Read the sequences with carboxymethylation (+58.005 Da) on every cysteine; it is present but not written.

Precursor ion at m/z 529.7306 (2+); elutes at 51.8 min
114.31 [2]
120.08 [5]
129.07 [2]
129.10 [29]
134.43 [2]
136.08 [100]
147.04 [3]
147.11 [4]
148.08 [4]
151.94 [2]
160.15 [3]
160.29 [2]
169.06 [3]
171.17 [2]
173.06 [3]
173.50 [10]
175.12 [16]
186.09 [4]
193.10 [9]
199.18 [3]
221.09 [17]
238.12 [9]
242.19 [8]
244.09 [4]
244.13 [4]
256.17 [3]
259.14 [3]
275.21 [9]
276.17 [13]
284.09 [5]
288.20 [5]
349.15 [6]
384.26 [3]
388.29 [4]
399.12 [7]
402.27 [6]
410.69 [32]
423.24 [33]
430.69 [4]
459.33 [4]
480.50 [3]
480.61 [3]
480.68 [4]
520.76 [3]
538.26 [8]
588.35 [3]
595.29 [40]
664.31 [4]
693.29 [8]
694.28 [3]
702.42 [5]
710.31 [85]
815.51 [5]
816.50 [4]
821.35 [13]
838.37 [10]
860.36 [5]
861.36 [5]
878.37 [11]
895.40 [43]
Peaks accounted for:
y1 +R 175.12
y2 +T 276.17
y3 +F 423.24
y4 +D 538.26
y5 +G 595.29
y6 +N(+0.98) 710.31
y7 +Q 838.37
y8 +G 895.40
b2 +YG 221.09
b3 +Q 349.15
y2-NH3 259.14
y6-NH3 693.29
y7-NH3 821.35
y7-H2O^2 410.69
y8-NH3 878.37
a2 193.10
internal N(+0.98)G 173.06
internal GQ 186.09
internal QN(+0.98) 244.09
F immonium 120.08
Y immonium 136.08
Best hit: YGQN(+0.98)GDFTR
Confidence: firm
Lower-ranked matches: none
Monoisotopic mass: 1057.4465 Da
Precursor mass error: +0.2 ppm
Share of listed intensity explained: 71%
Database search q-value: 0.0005
Taxon: Homo sapiens
Neutral mass: 1057.447 Da
Residues whose order the peaks leave open: none

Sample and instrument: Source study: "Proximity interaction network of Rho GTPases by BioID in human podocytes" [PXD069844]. The specimen is from Homo sapiens. Experimental condition: material: immortalized podocytes, streptavidin pulldown. Proteins were subjected to digestion with trypsin. Mass spectrometer used: Orbitrap Fusion.